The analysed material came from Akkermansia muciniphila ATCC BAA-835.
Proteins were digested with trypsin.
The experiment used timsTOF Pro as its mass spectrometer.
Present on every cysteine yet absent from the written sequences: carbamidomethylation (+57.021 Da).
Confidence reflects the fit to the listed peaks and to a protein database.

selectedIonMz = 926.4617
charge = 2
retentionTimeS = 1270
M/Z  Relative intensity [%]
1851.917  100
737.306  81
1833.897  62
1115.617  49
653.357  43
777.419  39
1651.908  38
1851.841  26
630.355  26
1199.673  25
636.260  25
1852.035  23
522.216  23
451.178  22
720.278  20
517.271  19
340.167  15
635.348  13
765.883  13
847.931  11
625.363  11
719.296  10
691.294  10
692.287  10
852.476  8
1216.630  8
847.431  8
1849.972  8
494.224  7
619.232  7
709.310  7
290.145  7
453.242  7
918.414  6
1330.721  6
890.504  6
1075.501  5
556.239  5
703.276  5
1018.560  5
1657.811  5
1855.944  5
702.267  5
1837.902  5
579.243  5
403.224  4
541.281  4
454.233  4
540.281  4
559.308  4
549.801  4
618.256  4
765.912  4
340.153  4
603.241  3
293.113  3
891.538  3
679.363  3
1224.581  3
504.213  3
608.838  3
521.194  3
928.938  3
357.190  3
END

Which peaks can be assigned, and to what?
290.145,y2 +DR
403.224,y3 +I
517.271,y4 +N
630.355,y5 +L
777.419,y6 +F
890.504,y7 +L
1018.560,y8 +Q
1115.617,y9 +P
608.838,y10(2+) +T
1330.721,y11 +N
765.912,y13(2+) +EA
847.431,y14(2+) +Y
451.178,b4
522.216,b5 +A
636.260,b6 +N
737.306,b7 +T
1075.501,b10 +PQL
549.801,y9-NH3(2+)
504.213,b5-H2O
618.256,b6-H2O
619.232,b6-NH3
719.296,b7-H2O
720.278,b7-NH3
494.224,a5
709.310,a7
1851.917,p
293.113,int. YE
847.931,y14(2+) 13C

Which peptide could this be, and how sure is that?
SAYEANTPQLFLNIDR, 0.99

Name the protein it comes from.
Transporter, hydrophobe/amphiphile efflux-1 (HAE1) family (Amuc_2030, B2UP69), residues 711 to 726.

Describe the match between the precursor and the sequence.
Calculated m/z: 926.4654; error: -4.0 ppm.